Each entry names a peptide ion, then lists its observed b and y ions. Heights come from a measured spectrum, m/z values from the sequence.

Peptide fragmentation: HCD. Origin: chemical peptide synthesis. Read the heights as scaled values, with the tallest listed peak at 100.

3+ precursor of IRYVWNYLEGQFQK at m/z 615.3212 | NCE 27
147.113 8 y1
217.132 2 b3^2
270.192 1 b2
275.171 5 y2
359.705 5 b5^2
416.727 13 b6^2
422.240 10 y3
425.227 6 y7^2
433.256 2 b3
498.259 20 b7^2
506.759 2 y8^2
532.324 19 b4
550.298 3 y4
554.801 2 b8^2
607.320 50 y5
619.322 1 b9^2
736.362 100 y6
832.446 67 b6
849.446 50 y7
995.510 47 b7
1012.510 11 y8
1108.594 6 b8
1126.553 3 y9
1237.636 1 b9

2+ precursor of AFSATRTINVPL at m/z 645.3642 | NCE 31
132.102 4 y1
219.113 5 b2
229.155 100 y2
306.145 2 b3
328.223 3 y3
481.756 2 b9^2
531.291 2 b10^2
579.817 1 b11^2
634.331 1 b6
735.378 1 b7
848.462 3 b8
913.547 2 y8
962.505 17 b9
984.584 1 y9
1061.574 35 b10
1071.616 6 y10

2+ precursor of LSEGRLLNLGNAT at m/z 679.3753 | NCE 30
120.066 37 y1
191.103 41 y2
201.123 28 b2
305.146 12 y3
362.167 7 y4
442.253 23 b8^2
475.251 12 y5
498.795 17 b9^2
527.306 21 b10^2
543.289 19 b5
584.328 34 b11^2
589.294 12 y6
619.846 87 b12^2
656.373 33 b6
769.457 80 b7
883.500 100 b8
996.584 75 b9
1028.585 16 y10
1053.605 82 b10
1157.627 15 y11
1167.648 59 b11
1238.685 8 b12
1244.659 13 y12

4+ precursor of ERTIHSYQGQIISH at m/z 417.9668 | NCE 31
156.077 100 y1
235.142 1 y4^2
243.109 40 y2
286.151 1 b2
319.174 12 b5^2
356.193 28 y3
362.690 19 b6^2
444.222 24 b7^2
469.277 12 y4
508.251 18 b8^2
536.762 17 b9^2
600.791 6 b10^2
637.342 12 b5
724.374 6 b6
887.437 5 b7